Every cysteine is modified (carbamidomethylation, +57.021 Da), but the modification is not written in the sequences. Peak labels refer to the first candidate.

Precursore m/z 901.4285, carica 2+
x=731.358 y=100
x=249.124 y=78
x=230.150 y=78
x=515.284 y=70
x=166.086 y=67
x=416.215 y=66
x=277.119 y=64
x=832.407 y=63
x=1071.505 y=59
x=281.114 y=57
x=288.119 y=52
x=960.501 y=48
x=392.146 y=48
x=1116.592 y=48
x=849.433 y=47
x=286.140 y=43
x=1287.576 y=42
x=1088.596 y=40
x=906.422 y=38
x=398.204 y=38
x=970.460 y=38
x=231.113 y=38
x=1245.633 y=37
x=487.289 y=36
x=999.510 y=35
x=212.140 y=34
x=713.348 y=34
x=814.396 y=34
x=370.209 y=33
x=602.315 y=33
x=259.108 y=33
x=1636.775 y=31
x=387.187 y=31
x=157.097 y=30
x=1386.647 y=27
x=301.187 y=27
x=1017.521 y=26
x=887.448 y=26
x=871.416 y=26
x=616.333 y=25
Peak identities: y1 = 166.09 | y2 = 281.11 | y8 = 970.46 | y9 = 1071.51 | y11 = 1287.58 | y12 = 1386.65 | b2 = 230.15 | b3 = 301.19 | b4 = 416.22 | b5 = 515.28 | b6 = 616.33 | b7 = 731.36 | b8 = 832.41 | b9 = 960.50 | b10 = 1017.52 | b11 = 1116.59 | b12 = 1245.63 | b15 = 1636.78 | y3-18 = 392.15 | b2-18 = 212.14 | b4-18 = 398.20 | b7-18 = 713.35 | b8-18 = 814.40 | b10-18 = 999.51 | a5 = 487.29 | a11 = 1088.60 | internal GV = 157.10 | internal EF-28 = 249.12 | internal EF-18 = 259.11 | internal EF = 277.12 | internal ADV = 286.14 | internal TAD = 288.12 | internal TADV = 387.19
ID: KTADVTDTKGVEFEDF
Probability correct: 99%
Modified residues: none; Chemical formula: C79H120N18O30; Bond coverage: 13 of 15; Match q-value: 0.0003; Source protein: ATP-dependent RNA helicase cgh-1 (cgh-1, Q95YF3); Organism: Caenorhabditis elegans

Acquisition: Organism: Caenorhabditis elegans. Experimental condition: strain: syp-4::ha(ie29); gfp::cosa-1(meIs8); genotype: HA-tagged SYP-4, GFP-tagged COSA-1; material: meiotic nuclei from germline; time: young adult (48 hours after L1); medium: peptone-enriched nematode growth medium with E. coli OP50; treatment: bait: anti-HA antibody (SYP-4::HA); extract: anti-HA immunoprecipitation, in-gel digestion. Proteolytic enzyme: chymotrypsin.